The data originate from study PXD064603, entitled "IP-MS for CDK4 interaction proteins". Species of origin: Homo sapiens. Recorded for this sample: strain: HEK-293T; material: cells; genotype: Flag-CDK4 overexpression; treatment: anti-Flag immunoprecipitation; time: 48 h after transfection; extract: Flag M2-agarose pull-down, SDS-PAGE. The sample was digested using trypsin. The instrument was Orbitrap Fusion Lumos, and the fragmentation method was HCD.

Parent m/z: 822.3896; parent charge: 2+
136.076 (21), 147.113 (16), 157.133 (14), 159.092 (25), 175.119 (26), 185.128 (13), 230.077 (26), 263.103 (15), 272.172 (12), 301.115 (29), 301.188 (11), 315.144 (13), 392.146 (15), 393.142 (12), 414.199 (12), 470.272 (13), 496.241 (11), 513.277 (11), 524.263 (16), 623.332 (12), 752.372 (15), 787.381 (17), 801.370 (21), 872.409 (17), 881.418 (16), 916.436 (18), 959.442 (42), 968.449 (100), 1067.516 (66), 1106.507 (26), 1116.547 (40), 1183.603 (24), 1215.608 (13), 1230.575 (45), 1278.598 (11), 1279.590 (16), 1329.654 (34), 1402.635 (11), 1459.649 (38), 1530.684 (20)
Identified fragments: Y immonium = 136.08 | a2 = 157.13 | W immonium = 159.09 | y1 = 175.12 | b2 = 185.13 | internal GD[+57.0215] = 230.08 | internal AGD[+57.0215] = 301.12 | internal GD[+57.0215]Y = 393.14 | b4 = 414.20 | y3 = 524.26 | y4 = 623.33 | y5 = 752.37 | y6 = 881.42 | y7 = 968.45 | y8 = 1067.52 | y9 = 1230.58 | y10 = 1402.64 | y11 = 1459.65 | y12 = 1530.68
Call: IAGD[+57.0215]YVSEEVWYR
How sure: probable
Modified residues: carbamidomethylation on D4 | Monoisotopic mass: 1642.7627 Da | Mass error: +1.2 ppm | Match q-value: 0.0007 | Measured neutral mass: 1642.765 Da